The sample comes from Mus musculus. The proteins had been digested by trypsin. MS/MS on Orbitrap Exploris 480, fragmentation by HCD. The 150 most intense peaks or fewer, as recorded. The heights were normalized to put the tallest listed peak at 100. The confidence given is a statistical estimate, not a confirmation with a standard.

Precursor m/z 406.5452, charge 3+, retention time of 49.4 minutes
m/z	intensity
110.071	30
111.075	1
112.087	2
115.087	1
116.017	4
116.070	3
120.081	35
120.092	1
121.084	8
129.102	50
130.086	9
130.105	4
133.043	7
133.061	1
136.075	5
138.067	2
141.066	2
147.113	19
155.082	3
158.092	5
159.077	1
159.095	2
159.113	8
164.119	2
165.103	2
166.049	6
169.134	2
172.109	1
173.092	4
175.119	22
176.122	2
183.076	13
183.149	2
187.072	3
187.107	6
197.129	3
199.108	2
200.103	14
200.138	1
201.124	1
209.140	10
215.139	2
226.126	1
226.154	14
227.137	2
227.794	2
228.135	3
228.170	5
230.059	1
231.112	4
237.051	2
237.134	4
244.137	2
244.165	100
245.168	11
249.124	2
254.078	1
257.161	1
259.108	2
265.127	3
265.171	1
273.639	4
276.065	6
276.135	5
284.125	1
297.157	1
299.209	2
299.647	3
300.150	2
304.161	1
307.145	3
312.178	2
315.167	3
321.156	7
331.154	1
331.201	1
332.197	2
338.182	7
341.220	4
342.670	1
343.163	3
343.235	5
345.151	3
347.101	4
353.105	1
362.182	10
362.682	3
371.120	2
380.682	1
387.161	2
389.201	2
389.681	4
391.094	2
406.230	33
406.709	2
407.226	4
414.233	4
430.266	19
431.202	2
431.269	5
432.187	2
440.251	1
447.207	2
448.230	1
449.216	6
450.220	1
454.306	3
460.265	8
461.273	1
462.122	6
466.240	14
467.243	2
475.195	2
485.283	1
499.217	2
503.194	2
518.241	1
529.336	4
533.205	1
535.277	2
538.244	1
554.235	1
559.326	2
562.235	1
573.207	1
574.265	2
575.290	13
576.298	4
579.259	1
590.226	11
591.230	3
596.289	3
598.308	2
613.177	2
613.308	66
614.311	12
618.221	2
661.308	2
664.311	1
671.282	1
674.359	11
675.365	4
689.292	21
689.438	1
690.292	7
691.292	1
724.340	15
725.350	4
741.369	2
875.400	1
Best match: VKADC(+57.02)DVSVPK
Chance of being right: 99%
Matched intensity: 35%
Backbone bonds with an ion: 9 of 10
Protein match: AHNAK nucleoprotein (Ahnak, E9Q616)
Position in protein: 1586-1596
Observed mass: 1216.614 Da
Order not fixed by the main ion series: V1-K2
Assignments: [(147.113, "y1"), (244.165, "y2"), (343.235, "y3"), (430.266, "y4"), (529.336, "y5"), (265.171, "y5++"), (307.145, "y8+++"), (228.170, "b2"), (299.209, "b3"), (414.233, "b4"), (574.265, "b5"), (689.292, "b6"), (345.151, "b6++"), (875.400, "b8"), (129.102, "y1-H2O"), (130.086, "y1-NH3"), (226.154, "y2-H2O"), (227.137, "y2-NH3"), (199.108, "b4-NH3++"), (671.282, "b6-H2O"), (315.167, "internal KAD"), (347.101, "internal ADC(+57.02)"), (391.094, "internal DC(+57.02)D"), (475.195, "internal KADC(+57.02)"), (133.043, "imm. C(cam)"), (130.105, "y1-H2O isotope"), (245.168, "y2 isotope"), (431.269, "y4 isotope"), (690.292, "b6 isotope"), (691.292, "b6 2nd isotope")]